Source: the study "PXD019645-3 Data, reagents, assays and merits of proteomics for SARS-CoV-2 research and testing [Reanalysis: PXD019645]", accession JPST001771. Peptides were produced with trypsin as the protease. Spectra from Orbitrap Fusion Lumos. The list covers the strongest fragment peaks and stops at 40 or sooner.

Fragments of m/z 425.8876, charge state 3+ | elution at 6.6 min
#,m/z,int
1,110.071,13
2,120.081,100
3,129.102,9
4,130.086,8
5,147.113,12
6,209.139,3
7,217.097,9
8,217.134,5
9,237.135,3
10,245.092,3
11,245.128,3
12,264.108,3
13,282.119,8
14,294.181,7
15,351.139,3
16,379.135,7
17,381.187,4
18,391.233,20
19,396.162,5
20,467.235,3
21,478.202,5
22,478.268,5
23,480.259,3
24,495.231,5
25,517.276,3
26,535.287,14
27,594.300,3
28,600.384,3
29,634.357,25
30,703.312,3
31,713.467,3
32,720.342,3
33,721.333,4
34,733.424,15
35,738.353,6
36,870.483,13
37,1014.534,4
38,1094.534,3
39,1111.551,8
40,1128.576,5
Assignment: FNGSHVVGSPFK, probability 0.99
Modifications: none
Elemental formula: C59H86N16O16
Theoretical neutral mass: 1274.6408 Da
Mass error: +0.2 ppm
Bonds covered: 10 of 11
Neutral mass: 1274.641 Da
Order not fixed by the main ion series: G3-S4
Marked peaks: 147.113 is y1; 294.181 is y2; 391.233 is y3; 478.268 is y4; 535.287 is y5; 634.357 is y6; 733.424 is y7; 870.483 is y8; 1014.534 is y10; 1128.576 is y11; 129.102 is y1-H2O; 130.086 is y1-NH3; 517.276 is y5-H2O; 245.092 is b2-NH3; 209.139 is internal HV-CO; 217.134 is internal PF-CO; 237.135 is internal HV; 245.128 is internal PF; 264.108 is internal GSH-H2O; 282.119 is internal GSH; 381.187 is internal GSHV; 396.162 is internal NGSH; 110.071 is imm(H); 120.081 is imm(F)